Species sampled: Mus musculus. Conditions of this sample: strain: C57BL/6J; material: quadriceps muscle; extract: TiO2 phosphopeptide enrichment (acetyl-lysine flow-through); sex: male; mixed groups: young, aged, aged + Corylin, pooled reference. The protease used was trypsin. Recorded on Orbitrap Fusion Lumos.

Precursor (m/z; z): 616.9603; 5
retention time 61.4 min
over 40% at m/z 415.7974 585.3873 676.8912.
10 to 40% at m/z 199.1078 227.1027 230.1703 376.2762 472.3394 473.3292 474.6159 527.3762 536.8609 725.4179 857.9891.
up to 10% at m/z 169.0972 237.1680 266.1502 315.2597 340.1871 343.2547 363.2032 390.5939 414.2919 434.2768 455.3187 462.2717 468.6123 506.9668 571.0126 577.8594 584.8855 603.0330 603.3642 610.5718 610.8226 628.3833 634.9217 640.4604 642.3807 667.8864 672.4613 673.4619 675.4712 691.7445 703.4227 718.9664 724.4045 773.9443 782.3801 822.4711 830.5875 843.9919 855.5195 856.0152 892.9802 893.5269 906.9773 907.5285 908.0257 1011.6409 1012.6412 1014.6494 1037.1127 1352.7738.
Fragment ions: {"169.0972": "int PA", "199.1078": "int PE-28", "227.1027": "int PE", "230.1703": "whole tag", "266.1502": "int PPA", "315.2597": "a(1)", "340.1871": "int PEI", "343.2547": "b(1)", "363.2032": "int PPPA", "376.2762": "y(1)", "390.5939": "y(6)^3", "414.2919": "b(2)", "415.7974": "y(3)^2", "455.3187": "int PK[TMT6plex]", "462.2717": "int PPPAV", "472.3394": "y(4)^2", "527.3762": "b(3)", "536.8609": "y(5)^2", "577.8594": "b(8)^2", "585.3873": "y(6)^2", "634.9217": "y(7)^2", "640.4604": "b(4)", "642.3807": "b(9)^2", "676.8912": "b(10)-98^2", "718.9664": "y(9)^2", "725.4179": "b(11)-98^2", "773.9443": "b(12)-98^2", "822.4711": "b(13)-98^2", "830.5875": "y(3)", "857.9891": "b(14)-98^2", "906.9773": "b(14)^2", "907.5285": "b(15)-98^2", "908.0257": "b(15)-98^2 iso1", "1352.7738": "b(10)-98"}
Candidate peptides:
* [TMT6plex]-IAIITQREES[Phospho]PPPAVPEIPK[TMT6plex]K[TMT6plex] | 0.98
Molecular formula: C129[13C]12H238N30[15N]3O40P; Theoretical neutral mass: 3079.7655 Da; Error: -0.1 ppm; Explained intensity: 76%; Cleavages seen: 13 of 20; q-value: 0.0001; From protein: Titin (Ttn, A2ASS6); Location: 10272-10292; Neutral mass: 3079.765 Da